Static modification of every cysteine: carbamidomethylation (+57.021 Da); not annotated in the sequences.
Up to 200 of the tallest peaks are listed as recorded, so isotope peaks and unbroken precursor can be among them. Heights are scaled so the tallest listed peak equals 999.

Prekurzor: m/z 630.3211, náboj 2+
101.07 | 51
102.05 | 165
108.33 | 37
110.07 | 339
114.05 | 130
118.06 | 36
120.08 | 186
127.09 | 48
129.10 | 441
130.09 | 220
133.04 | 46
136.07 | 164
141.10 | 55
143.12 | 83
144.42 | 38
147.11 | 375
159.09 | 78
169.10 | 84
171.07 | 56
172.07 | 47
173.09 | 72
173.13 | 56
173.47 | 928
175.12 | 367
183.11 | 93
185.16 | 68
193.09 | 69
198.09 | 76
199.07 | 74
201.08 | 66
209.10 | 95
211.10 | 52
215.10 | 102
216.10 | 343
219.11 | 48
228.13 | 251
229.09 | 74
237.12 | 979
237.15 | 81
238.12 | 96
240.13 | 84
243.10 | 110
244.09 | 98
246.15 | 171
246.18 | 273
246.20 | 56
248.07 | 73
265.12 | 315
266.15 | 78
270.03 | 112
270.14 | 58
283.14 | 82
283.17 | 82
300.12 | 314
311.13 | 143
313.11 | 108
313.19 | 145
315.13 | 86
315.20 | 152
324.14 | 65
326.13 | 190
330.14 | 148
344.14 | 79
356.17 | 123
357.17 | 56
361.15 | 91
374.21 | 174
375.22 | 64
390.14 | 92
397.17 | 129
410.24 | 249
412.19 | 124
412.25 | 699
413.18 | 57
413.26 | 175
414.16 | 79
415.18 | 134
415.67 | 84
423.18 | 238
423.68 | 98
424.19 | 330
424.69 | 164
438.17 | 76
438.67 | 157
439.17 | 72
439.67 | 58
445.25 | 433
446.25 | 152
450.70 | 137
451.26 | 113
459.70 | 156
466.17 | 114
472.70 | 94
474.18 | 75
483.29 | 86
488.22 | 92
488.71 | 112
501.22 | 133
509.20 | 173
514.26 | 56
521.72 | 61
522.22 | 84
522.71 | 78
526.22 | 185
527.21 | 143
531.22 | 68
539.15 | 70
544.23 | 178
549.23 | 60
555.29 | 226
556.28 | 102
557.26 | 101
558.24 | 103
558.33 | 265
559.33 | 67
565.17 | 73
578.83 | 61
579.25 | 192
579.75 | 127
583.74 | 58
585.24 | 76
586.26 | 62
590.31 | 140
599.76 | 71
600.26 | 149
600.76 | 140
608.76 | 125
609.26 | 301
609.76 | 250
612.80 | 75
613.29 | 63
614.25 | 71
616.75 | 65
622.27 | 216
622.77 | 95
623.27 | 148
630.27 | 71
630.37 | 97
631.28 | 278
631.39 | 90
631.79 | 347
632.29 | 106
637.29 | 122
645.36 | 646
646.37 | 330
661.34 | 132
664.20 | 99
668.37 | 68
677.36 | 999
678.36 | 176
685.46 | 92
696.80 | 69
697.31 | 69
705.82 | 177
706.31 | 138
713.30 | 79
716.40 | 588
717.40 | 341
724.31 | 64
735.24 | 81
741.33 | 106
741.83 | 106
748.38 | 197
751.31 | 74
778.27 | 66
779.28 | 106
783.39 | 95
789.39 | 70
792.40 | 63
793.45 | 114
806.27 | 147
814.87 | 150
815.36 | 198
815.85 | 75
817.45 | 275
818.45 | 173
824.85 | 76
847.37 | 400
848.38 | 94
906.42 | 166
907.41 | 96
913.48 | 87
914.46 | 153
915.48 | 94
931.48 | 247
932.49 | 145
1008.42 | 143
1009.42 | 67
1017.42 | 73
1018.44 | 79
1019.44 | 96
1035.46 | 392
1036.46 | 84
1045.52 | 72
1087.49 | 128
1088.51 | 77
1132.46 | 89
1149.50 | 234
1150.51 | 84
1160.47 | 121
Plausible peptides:
1. (ac)-ATNNTASIAQAR - confident, 99%
PTMs: acetylation on the N-terminus
Mass error: +0.8 ppm
Backbone bonds with an ion: 11 of 11
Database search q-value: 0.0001
Order not fixed by the main ion series: none
Annotation: y_6 at 645.36, y_7 at 716.40, y_4 at 445.25, y_1 at 175.12, y_7 M+1 at 717.40, y_6 M+1 at 646.37, y_8 at 817.45, y_5 at 558.33, y_9 at 931.48, b_5-H2O at 526.22, b_5 at 544.23, y_3 at 374.21, y_8 M+1 at 818.45, y_2 at 246.15, y_9-NH3 at 914.46, y_4 M+1 at 446.25, internal TNN at 330.14, internal IAQ at 313.19, y_9 M+1 at 932.49, b_5-NH3 at 527.21, b_3-H2O at 311.13, b_1 at 114.05, b_2 at 215.10, y_9-H2O at 913.48, y_10 at 1045.52, y_3 M+1 at 375.22, y_10-H2O++ at 514.26, immonium Q at 101.07

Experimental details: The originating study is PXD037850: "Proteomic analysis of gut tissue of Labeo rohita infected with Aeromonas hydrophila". In terms of species, the sample is from Labeo rohita. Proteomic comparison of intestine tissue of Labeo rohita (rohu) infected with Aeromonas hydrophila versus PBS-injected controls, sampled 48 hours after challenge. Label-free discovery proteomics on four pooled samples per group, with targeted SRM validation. Conditions of this sample: material: intestine tissue; treatment: vehicle (PBS injection); time: 48 hours post infection. The peptides result from digestion with trypsin. Acquired on Orbitrap Fusion with HCD.